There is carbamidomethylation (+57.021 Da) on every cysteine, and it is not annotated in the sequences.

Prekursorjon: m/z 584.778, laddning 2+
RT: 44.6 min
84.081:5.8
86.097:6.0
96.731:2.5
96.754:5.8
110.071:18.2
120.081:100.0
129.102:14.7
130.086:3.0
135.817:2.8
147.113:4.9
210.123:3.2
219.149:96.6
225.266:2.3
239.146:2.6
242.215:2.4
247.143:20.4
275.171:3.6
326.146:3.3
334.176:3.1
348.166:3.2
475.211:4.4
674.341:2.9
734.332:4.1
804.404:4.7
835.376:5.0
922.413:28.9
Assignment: FVSTTDNEQK [very high]
Molecular formula: C49H77N13O20
Calculated mass: 1167.5408 Da
Share of listed intensity explained: 82%
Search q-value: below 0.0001
Residues whose order the peaks leave open: F1-V2, T5-E8
Marked peaks:
84.081:5.8 "immonium K-NH3"
86.097:6.0 "unassigned"
96.731:2.5 "unassigned"
96.754:5.8 "unassigned"
110.071:18.2 "unassigned"
120.081:100.0 "immonium F"
129.102:14.7 "y1-H2O"
130.086:3.0 "y1-NH3"
135.817:2.8 "unassigned"
147.113:4.9 "y1"
210.123:3.2 "unassigned"
219.149:96.6 "a2"
225.266:2.3 "unassigned"
239.146:2.6 "unassigned"
242.215:2.4 "unassigned"
247.143:20.4 "b2"
275.171:3.6 "y2"
326.146:3.3 "unassigned"
334.176:3.1 "b3"
348.166:3.2 "unassigned"
475.211:4.4 "unassigned"
674.341:2.9 "unassigned"
734.332:4.1 "y6"
804.404:4.7 "unassigned"
835.376:5.0 "y7"
922.413:28.9 "y8"

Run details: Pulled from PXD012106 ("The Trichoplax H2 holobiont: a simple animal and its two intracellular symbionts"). The sample analysed here came from Trichoplax sp. H2. Experimental condition: material: whole animals. Protein cleavage by trypsin. Precursors were fragmented using HCD; instrument: Q Exactive.